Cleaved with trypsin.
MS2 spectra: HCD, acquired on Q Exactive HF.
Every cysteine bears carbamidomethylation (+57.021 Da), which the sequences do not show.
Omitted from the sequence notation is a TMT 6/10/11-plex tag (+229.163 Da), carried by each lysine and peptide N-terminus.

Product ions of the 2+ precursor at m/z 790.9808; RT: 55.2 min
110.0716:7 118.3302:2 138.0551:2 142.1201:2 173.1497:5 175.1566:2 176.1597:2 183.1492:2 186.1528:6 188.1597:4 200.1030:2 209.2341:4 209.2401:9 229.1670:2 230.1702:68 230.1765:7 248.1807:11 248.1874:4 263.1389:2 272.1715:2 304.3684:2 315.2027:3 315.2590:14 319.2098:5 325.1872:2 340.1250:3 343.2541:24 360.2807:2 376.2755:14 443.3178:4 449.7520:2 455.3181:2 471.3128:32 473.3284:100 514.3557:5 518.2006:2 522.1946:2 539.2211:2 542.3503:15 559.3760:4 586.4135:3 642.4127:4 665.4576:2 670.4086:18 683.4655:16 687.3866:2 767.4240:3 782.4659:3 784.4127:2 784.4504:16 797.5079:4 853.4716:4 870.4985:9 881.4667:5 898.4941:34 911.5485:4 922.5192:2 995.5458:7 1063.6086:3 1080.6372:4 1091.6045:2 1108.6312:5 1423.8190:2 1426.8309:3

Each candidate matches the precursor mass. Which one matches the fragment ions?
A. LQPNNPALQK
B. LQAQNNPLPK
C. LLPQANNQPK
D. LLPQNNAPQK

Chosen: B (LQAQNNPLPK). Match counts for b and y ions: 3 for A, 14 for B, 4 for C and 2 for D.

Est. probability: 99%
Ions assigned:
200.1030,internal-QA
230.1702,cleaved tag
315.2590,a1
325.1872,internal-NPL
343.2541,b1
376.2755,y1
443.3178,a2
455.3181,y2-H2O
471.3128,b2
473.3284,y2
514.3557,a3
542.3503,b3
586.4135,y3
642.4127,a4
665.4576,y4-H2O
670.4086,b4
683.4655,y4
767.4240,b5-NH3
782.4659,prec-NH3^2
784.4504,b5
797.5079,y5
870.4985,a6
881.4667,b6-NH3
898.4941,b6
911.5485,y6
995.5458,b7
1080.6372,a8
1091.6045,b8-NH3
1108.6312,b8